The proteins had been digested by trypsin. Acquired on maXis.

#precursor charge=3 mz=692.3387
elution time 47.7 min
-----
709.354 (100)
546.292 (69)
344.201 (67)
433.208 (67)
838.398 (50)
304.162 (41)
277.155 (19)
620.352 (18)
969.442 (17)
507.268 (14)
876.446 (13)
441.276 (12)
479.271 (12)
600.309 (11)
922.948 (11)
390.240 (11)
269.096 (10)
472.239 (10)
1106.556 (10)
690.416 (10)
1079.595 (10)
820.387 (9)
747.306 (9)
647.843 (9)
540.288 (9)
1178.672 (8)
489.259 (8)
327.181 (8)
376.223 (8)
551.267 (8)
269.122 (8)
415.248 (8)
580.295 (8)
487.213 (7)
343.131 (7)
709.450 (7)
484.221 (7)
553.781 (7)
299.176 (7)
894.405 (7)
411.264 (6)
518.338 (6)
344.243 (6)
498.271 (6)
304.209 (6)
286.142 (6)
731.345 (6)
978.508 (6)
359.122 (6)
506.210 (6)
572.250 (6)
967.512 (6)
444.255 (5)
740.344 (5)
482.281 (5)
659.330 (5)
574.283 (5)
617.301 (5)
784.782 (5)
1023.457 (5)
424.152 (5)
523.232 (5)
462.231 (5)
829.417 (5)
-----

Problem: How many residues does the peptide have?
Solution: 16 residues in total.

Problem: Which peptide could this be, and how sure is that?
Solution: MVLYLKDDQMEYLEER
Probability correct: 99%

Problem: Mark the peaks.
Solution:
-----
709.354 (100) y(5)
546.292 (69) y(4)
344.201 (67) b(3)
433.208 (67) y(3)
838.398 (50) y(6)
304.162 (41) y(2)
277.155 (19) int. LY
620.352 (18) b(5)
969.442 (17) y(7)
507.268 (14) b(4)
876.446 (13) ?
441.276 (12) ?
479.271 (12) a(4)
600.309 (11) ?
922.948 (11) y(14) 2+
390.240 (11) int. LYL
269.096 (10) ?
472.239 (10) ?
1106.556 (10) b(9)
690.416 (10) ?
1079.595 (10) ?
820.387 (9) y(6)-H2O
747.306 (9) ?
647.843 (9) ?
540.288 (9) ?
1178.672 (8) ?
489.259 (8) b(4)-H2O
327.181 (8) ?
376.223 (8) int. VLY
551.267 (8) ?
269.122 (8) ?
415.248 (8) ?
580.295 (8) ?
487.213 (7) ?
343.131 (7) ?
709.450 (7) ?
484.221 (7) ?
553.781 (7) b(9) 2+
299.176 (7) ?
894.405 (7) ?
411.264 (6) ?
518.338 (6) int. LYLK
344.243 (6) ?
498.271 (6) ?
304.209 (6) ?
286.142 (6) ?
731.345 (6) ?
978.508 (6) b(8)
359.122 (6) int. DDQ
506.210 (6) ?
572.250 (6) ?
967.512 (6) ?
444.255 (5) ?
740.344 (5) ?
482.281 (5) ?
659.330 (5) ?
574.283 (5) ?
617.301 (5) ?
784.782 (5) ?
1023.457 (5) ?
424.152 (5) ?
523.232 (5) ?
462.231 (5) ?
829.417 (5) ?
-----

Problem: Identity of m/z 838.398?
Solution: Ion: y(6). m/z: 838.398. Corresponds to the last 6 residues (EYLEER), charge 1+.

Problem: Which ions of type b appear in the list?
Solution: b3, b4, b5, b8 and b9.

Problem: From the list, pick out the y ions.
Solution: y2, y3, y4, y5, y6, y7 and y14.